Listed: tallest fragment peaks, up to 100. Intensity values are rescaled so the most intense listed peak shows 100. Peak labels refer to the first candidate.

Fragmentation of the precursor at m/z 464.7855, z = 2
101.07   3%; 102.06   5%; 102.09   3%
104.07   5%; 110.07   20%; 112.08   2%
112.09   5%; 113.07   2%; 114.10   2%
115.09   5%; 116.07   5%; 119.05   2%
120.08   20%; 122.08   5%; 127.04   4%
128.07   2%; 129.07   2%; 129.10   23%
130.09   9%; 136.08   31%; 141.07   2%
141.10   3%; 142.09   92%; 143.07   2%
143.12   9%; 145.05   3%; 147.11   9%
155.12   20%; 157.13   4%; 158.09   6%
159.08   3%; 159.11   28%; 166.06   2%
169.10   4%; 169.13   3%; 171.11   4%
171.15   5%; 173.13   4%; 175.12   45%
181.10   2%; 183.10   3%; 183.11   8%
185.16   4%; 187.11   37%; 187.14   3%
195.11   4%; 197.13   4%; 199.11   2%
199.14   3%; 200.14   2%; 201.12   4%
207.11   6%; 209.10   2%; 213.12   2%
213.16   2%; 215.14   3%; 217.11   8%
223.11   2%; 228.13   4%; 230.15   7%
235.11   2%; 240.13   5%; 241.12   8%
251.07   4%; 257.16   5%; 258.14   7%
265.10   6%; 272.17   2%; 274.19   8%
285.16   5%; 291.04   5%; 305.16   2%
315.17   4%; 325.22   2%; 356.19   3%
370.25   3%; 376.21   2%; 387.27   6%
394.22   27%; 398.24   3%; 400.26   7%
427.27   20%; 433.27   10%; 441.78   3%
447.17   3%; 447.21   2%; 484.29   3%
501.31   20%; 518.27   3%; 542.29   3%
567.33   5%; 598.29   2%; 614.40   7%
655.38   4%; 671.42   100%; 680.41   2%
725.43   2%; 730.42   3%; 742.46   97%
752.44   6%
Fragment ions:
y1 175.12
y2 274.19
y3 387.27
y4 501.31
y5 614.40
y6 671.42
y7 742.46
b2 258.14
b3 315.17
b5 542.29
b6 655.38
y1-NH3 158.09
y2-NH3 257.16
y3-NH3 370.25
y4-NH3 484.29
y7-NH3 725.43
b2-H2O 240.13
b2-NH3 241.12
a1 159.11
a2 230.15
int(GLN) 285.16
int(AGLN) 356.19
int(GLNI) 398.24
imm R-NH3 112.09
Interpretation: K[Carboxymethyl]AGLNIVR (confidence 0.75); or another sequence or form (confidence 0.25)

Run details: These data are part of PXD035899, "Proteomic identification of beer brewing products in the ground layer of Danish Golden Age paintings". The sample: material: painting ground layer (canvas). The enzyme used for digestion was trypsin. Fragment spectra were generated by HCD and measured on Q Exactive HF.